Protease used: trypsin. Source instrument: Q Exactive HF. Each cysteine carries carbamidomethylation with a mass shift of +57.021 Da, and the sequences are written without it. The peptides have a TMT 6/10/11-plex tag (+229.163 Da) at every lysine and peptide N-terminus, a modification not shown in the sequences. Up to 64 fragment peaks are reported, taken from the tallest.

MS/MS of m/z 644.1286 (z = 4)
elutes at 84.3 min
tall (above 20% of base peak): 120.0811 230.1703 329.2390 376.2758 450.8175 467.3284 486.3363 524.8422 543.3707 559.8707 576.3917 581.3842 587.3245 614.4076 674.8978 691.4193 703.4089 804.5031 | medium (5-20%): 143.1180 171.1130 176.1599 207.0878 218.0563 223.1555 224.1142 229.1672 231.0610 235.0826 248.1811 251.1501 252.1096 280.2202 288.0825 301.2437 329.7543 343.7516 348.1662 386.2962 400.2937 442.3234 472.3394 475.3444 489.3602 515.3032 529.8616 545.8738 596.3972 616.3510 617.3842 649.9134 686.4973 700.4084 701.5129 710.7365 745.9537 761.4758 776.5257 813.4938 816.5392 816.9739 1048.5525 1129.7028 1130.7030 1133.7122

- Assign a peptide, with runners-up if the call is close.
  KVITAFN(+0.98)DGLNHLDSLK [0.98]

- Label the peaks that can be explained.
  immonium F at 120.0811 | internal GL-CO at 143.1180 | internal GL at 171.1130 | internal HL-CO at 223.1555 | internal NH-CO at 224.1142 | cleaved tag at 230.1703 | internal N(+0.98)D at 231.0610 | internal HL at 251.1501 | internal NH at 252.1096 | internal N(+0.98)DG at 288.0825 | b2++ at 343.7516 | y1 at 376.2758 | b3++ at 400.2937 | b4++ at 450.8175 | b5++ at 486.3363 | y2 at 489.3602 | b6++ at 559.8707 | y3 at 576.3917 | b7++ at 617.3842 | b8++ at 674.8978 | b2 at 686.4973 | y4 at 691.4193 | b9++ at 703.4089 | y5 at 804.5031 | b11++ at 816.9739